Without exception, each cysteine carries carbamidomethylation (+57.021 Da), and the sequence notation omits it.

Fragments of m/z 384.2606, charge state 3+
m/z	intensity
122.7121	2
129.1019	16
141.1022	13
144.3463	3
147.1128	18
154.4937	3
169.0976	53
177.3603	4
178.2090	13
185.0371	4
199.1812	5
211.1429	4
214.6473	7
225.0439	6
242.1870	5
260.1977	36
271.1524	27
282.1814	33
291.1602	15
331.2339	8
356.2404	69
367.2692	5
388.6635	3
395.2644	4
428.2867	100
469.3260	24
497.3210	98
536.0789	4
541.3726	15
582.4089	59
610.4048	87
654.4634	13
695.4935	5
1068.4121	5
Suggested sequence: RNLLILPALK
Conf.: almost certain, 99%
Close rivals: none
Modified residues: none
Elemental formula: C54H99N15O12
Monoisotopic mass: 1149.7598 Da
Precursor mass error: +0.2 ppm
Bonds covered: 7 of 9
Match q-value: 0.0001
Species: Trichoplusia ni
Observed mass: 1149.760 Da
Order not shown by the fragments: R1-N2
What each peak is:
122.7121	2	unassigned
129.1019	16	y1-H2O
141.1022	13	internal-PA-CO
144.3463	3	unassigned
147.1128	18	y1
154.4937	3	unassigned
169.0976	53	internal-PA
177.3603	4	unassigned
178.2090	13	unassigned
185.0371	4	unassigned
199.1812	5	unassigned
211.1429	4	internal-LP
214.6473	7	y4^2
225.0439	6	unassigned
242.1870	5	y2-H2O
260.1977	36	y2
271.1524	27	b2
282.1814	33	internal-LPA
291.1602	15	unassigned
331.2339	8	y3
356.2404	69	a3
367.2692	5	unassigned
388.6635	3	unassigned
395.2644	4	internal-ILPA
428.2867	100	y4
469.3260	24	a4
497.3210	98	b4
536.0789	4	unassigned
541.3726	15	y5
582.4089	59	a5
610.4048	87	b5
654.4634	13	y6
695.4935	5	unassigned
1068.4121	5	unassigned

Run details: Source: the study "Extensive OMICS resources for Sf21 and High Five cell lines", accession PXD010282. Organisms in this study: Spodoptera frugiperda and Trichoplusia ni. Recorded for this sample: strain: High Five; material: cells; extract: tryptic peptides, high pH reversed-phase prefractionated; method: MaxQuant Andromeda peak list, HCD FTMS. Cleavage enzyme: trypsin. Peaks come from MaxQuant's processed lists, in which most multiply charged fragments are given as 1+.